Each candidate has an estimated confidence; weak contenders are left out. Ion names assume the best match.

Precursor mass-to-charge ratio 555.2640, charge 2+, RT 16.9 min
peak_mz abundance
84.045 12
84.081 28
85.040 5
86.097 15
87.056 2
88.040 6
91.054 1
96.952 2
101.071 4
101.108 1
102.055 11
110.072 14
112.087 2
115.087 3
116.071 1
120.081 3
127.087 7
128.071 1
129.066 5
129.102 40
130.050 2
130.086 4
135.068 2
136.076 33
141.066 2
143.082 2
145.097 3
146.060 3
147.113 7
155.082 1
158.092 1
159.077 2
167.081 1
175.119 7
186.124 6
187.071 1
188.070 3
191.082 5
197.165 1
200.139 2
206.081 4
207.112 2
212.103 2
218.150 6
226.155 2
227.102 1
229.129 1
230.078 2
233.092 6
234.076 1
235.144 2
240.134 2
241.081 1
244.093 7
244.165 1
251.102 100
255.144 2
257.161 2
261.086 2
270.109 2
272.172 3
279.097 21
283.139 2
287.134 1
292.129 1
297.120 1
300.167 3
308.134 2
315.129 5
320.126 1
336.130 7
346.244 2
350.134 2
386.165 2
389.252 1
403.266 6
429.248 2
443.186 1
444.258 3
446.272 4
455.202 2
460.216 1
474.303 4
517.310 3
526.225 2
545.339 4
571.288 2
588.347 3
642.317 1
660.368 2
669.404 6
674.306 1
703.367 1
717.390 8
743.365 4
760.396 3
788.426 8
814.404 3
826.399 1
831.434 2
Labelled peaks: 84.08: imm(K-NH3), 88.04: a1, 101.11: imm(K), 129.10: y1-H2O, 130.09: y1-NH3, 136.08: imm(Y), 147.11: y1, 200.14: y2-H2O, 218.15: y2, 244.09: internal AGD, 251.10: a2, 261.09: b2-H2O, 279.10: b2, 292.13: internal YAG, 300.17: internal AGK(carb), 315.13: internal AGDA, 350.13: b3, 389.25: y3, 429.25: y4-NH3, 446.27: y4, 517.31: y5, 588.35: y6, 703.37: y7, 743.37: y8-NH3, 760.40: y8, 814.40: y9-NH3, 831.43: y9
Sequence: DYAGDAAGK(carb)AK (85%); or another sequence or form (15%)
Modified residues: carbamylation on K9 | Calculated mass: 1108.5149 Da | Mass error: -1.3 ppm | Matched intensity: 55% | Cleavages seen: 9 of 10 | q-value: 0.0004 | Observed mass: 1108.513 Da

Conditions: For digestion, trypsin was used. The fragmentation method was HCD.